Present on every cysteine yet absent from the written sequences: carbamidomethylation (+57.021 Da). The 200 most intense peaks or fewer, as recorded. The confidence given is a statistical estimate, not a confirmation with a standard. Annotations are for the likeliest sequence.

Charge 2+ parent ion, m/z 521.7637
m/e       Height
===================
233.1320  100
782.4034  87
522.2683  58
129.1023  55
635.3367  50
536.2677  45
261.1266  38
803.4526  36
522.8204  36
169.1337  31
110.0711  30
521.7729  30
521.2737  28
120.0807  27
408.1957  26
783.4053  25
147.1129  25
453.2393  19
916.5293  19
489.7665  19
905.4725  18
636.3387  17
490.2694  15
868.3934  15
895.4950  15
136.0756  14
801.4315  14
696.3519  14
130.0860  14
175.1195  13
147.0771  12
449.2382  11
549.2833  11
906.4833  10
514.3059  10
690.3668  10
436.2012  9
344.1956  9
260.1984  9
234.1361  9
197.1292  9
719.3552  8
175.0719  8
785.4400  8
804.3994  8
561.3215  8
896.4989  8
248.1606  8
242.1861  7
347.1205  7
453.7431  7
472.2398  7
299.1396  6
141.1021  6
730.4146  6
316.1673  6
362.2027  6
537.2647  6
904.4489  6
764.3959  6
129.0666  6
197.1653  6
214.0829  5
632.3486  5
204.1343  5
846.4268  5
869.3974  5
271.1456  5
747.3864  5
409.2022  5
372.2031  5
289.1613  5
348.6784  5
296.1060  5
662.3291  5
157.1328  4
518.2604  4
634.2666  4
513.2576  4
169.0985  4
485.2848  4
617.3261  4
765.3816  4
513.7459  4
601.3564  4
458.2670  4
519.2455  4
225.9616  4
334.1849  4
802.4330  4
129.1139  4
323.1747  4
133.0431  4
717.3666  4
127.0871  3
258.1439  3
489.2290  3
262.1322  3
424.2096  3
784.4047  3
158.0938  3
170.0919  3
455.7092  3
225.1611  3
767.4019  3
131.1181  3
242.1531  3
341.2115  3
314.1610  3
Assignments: 120.0807 imm F, 129.1023 y1-H2O, 130.0860 y1-NH3, 147.0771 int. SS-CO, 147.1129 y1, 175.0719 int. SS, 197.1292 b2-CH4SO, 233.1320 a2, 234.1361 a2 iso1, 248.1606 y2, 261.1266 b2, 262.1322 b2 iso1, 344.1956 y3-H2O, 362.2027 y3, 408.1957 b3, 409.2022 b3 iso1, 449.2382 y4, 489.7665 precursor-CH4SO^2, 490.2694 precursor-CH4SO^2 iso1, 513.2576 precursor-NH3^2, 518.2604 y5-H2O, 519.2455 y5-NH3, 536.2677 y5, 617.3261 y6-H2O, 635.3367 y6, 636.3387 y6 iso1, 764.3959 y7-H2O, 765.3816 y7-NH3, 782.4034 y7, 783.4053 y7 iso1, 784.4047 y7 iso2, 895.4950 y8, 896.4989 y8 iso1
Call: M(+15.99)LFVSSNTK
Confidence: confident
Mods: oxidation on M1
Elemental formula: C45H75N11O15S
Theoretical neutral mass: 1041.5165 Da
Intensity explained: 49%
Bonds covered: 8 of 8
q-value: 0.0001
Observed mass: 1041.513 Da

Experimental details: Sampled organism(s): Scophthalmus maximus. Recorded for this sample: material: liver lipid droplets; time: 48 hours post-injection; treatment: PBS injection (control). For digestion, trypsin was used. Instrument: Q Exactive HF, HCD.